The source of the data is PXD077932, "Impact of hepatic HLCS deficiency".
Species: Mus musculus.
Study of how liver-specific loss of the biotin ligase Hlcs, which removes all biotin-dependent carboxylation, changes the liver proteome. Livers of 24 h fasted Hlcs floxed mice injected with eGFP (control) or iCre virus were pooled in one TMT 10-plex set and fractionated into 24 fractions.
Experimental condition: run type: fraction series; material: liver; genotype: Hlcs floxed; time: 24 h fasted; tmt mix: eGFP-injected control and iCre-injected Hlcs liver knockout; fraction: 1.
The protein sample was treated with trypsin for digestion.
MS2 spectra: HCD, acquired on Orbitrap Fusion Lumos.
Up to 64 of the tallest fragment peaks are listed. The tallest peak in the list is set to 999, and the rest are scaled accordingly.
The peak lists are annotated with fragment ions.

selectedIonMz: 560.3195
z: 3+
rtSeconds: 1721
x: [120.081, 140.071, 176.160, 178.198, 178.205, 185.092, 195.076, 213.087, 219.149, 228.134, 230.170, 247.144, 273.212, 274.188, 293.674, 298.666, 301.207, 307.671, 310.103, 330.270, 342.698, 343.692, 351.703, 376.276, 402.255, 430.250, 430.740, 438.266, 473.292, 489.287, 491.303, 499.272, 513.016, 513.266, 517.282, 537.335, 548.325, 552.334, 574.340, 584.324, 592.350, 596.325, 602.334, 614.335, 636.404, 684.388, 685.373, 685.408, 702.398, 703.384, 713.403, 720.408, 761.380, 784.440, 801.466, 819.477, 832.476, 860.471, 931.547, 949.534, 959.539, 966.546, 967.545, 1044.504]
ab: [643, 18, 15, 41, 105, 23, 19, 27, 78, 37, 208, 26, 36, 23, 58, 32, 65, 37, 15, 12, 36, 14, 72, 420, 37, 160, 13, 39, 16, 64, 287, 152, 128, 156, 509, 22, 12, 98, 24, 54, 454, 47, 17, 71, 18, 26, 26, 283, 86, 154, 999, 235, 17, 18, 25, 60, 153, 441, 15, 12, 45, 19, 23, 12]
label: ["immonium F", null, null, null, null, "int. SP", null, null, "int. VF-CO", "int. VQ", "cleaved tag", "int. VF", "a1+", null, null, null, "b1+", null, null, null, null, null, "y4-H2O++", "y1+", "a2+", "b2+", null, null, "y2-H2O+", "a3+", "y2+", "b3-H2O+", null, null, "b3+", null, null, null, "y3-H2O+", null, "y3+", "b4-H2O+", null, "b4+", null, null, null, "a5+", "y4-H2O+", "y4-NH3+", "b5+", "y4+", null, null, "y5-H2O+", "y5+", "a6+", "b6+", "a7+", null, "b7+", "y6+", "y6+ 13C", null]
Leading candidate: [+229.1629]-AESPVFVQTDK[+229.1629] (very high, 99%)
PTMs: a TMT 6/10/11-plex tag on the N-terminus and a TMT 6/10/11-plex tag on K11
Formula: C70[13C]8H125N15[15N]2O23
Theoretical neutral mass: 1677.9343 Da
Bonds covered: 10 of 10
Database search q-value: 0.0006